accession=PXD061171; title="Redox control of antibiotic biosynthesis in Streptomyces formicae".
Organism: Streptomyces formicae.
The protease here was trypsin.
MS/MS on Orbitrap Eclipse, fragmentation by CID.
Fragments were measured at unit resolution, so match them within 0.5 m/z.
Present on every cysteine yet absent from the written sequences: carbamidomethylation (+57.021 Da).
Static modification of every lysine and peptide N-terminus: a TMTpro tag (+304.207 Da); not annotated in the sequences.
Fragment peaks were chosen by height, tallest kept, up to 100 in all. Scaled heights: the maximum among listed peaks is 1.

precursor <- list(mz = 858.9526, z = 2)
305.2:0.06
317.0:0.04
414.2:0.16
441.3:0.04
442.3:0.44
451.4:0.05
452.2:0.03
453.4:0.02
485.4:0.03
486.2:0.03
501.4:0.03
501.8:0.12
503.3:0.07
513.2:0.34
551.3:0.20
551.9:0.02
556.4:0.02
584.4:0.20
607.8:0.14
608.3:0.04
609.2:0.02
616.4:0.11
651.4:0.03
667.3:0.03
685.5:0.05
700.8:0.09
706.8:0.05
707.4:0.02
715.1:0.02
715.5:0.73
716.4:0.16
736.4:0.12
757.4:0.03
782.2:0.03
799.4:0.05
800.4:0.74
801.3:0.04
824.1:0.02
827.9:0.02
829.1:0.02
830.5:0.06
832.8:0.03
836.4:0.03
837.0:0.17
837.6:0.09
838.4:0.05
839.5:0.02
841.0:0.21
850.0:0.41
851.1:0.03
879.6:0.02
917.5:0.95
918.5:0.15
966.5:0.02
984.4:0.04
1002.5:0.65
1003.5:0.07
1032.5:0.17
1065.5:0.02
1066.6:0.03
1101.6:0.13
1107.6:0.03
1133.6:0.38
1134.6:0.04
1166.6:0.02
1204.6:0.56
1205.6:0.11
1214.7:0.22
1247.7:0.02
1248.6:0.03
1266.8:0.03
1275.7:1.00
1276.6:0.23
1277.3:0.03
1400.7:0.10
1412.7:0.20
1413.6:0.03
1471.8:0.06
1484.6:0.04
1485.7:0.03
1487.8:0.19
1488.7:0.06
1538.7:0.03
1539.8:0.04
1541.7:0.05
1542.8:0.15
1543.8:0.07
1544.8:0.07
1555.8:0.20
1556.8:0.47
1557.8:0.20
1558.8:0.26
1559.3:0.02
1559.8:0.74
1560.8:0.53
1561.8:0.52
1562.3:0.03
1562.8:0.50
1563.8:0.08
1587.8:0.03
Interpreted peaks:
a1: 414.2
b1: 442.3
b7^2+: 501.8
y4: 503.3
b2: 513.2
b8^2+: 551.3
a3: 556.4
b3: 584.4
b9^2+: 607.8
y5: 616.4
b4-H2O: 667.3
b4: 685.5
b10^2+: 700.8
y6: 715.5
y6 isotope: 716.4
b11^2+: 736.4
b5: 800.4
b5 isotope: 801.3
y7: 830.5
precursor-H2O^2+: 850.0
y8: 917.5
y8 isotope: 918.5
b7-H2O: 984.4
b7: 1002.5
b7 isotope: 1003.5
y9: 1032.5
b8: 1101.6
y10: 1133.6
y10 isotope: 1134.6
y11: 1204.6
y11 isotope: 1205.6
b9: 1214.7
y12: 1275.7
y12 isotope: 1276.6
b10: 1400.7
b11: 1471.8
b12: 1542.8
b12 isotope: 1543.8
Suggested sequence: HAATDSDVLWAAR
Confidence in the match: near certain, 99%
Formula: C69[13C]7H118N20[15N]2O23
Calculated mass: 1715.8916 Da
Precursor error: -0.5 ppm
Intensity explained: 61%
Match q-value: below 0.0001
From protein: Flavin-dependent thymidylate synthase (thyX, A0A291QGQ0)
Residues: 24-36
Taxon: Streptomyces formicae
Precursor neutral mass: 1715.891 Da
Residues whose order the peaks leave open: none